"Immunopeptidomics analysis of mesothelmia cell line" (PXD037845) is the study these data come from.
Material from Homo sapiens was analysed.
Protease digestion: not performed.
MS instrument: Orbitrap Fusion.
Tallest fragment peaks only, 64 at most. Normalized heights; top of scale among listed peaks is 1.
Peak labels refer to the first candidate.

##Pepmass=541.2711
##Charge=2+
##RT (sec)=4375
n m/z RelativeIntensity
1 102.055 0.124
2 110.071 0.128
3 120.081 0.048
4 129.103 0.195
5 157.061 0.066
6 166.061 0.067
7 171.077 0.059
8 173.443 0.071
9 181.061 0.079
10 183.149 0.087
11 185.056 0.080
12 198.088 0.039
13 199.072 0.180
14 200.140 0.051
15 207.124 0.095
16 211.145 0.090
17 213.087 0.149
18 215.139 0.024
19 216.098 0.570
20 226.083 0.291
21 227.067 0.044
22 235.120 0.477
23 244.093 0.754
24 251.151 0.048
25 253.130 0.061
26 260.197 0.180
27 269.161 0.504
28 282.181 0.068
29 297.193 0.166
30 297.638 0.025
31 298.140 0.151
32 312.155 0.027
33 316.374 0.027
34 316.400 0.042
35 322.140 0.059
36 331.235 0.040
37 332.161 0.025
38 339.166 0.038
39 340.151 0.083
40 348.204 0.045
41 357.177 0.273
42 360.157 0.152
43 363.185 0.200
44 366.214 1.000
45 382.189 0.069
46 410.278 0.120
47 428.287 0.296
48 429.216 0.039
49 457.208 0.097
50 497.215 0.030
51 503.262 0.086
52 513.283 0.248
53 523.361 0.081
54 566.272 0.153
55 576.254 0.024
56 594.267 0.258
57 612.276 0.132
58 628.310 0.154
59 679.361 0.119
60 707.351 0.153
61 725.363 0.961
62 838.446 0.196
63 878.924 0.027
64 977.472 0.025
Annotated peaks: y(2) +HI at 269.161, y(3) +P at 366.214, y(4) +F at 513.283, y(5) +D at 628.310, y(6) +P at 725.363, y(6)^2+ at 363.185, y(7) +L at 838.446, b(2) +NE at 244.093, b(3) +L at 357.177, y(2)-18 at 251.151, y(3)-18 at 348.204, y(6)-18 at 707.351, b(2)-18 at 226.083, b(2)-17 at 227.067, b(3)-18 at 339.166, b(3)-17 at 340.151, a(2) at 216.098, int LP-28 at 183.149, int PH-28 at 207.124, int LP at 211.145, int PD at 213.087, int PH at 235.120, int PDF at 360.157, int FPH at 382.189, int PDFP at 457.208, int DFPH at 497.215, int PDFPH at 594.267, imm(E) at 102.055, imm(H) at 110.071, imm(F) at 120.081
Rank 1: NELPDFPHI
Confidence: 99%
PTMs: none
Molecular formula: C50H72N12O15
Calculated monoisotopic mass: 1080.5240 Da
Precursor mass error: +3.4 ppm
Intensity explained: 72%
Backbone bonds with an ion: 6 of 8
Organism: Homo sapiens
Precursor neutral mass: 1080.528 Da
Residues whose order the peaks leave open: N1-E2, H8-I9